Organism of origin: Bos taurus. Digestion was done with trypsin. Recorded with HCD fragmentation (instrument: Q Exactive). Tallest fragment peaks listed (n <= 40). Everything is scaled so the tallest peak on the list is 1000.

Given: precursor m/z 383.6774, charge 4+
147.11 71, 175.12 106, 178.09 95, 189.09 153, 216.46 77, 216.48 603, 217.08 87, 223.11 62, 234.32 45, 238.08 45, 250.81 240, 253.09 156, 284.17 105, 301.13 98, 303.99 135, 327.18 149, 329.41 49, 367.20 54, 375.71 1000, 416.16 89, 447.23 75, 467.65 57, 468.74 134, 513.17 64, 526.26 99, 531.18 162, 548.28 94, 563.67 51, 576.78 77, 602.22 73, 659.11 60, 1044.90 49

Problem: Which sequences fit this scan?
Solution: YSETDADPHNARR (confidence 99%)

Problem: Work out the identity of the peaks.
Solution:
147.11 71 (unknown), 175.12 106 (y1+), 178.09 95 (unknown), 189.09 153 (int SE-CO), 216.46 77 (unknown), 216.48 603 (unknown), 217.08 87 (int SE), 223.11 62 (a2+), 234.32 45 (unknown), 238.08 45 (unknown), 250.81 240 (y6+++), 253.09 156 (unknown), 284.17 105 (unknown), 301.13 98 (unknown), 303.99 135 (unknown), 327.18 149 (y5++), 329.41 49 (unknown), 367.20 54 (y6-NH3++), 375.71 1000 (y6++), 416.16 89 (unknown), 447.23 75 (unknown), 467.65 57 (unknown), 468.74 134 (y8++), 513.17 64 (unknown), 526.26 99 (y9++), 531.18 162 (unknown), 548.28 94 (unknown), 563.67 51 (unknown), 576.78 77 (y10++), 602.22 73 (unknown), 659.11 60 (unknown), 1044.90 49 (unknown)

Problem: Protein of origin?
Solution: Stearoyl-CoA desaturase 5 (SCD5, Q2KIA4), residues 142 to 154.

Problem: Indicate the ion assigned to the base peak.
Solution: Assignment for m/z 375.71: y6++, i.e. the last 6 residues (PHNARR), charge 2+.

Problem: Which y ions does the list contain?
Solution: y1, y5, y6, y8, y9 and y10.

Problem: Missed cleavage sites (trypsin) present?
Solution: 1 in total, after R12.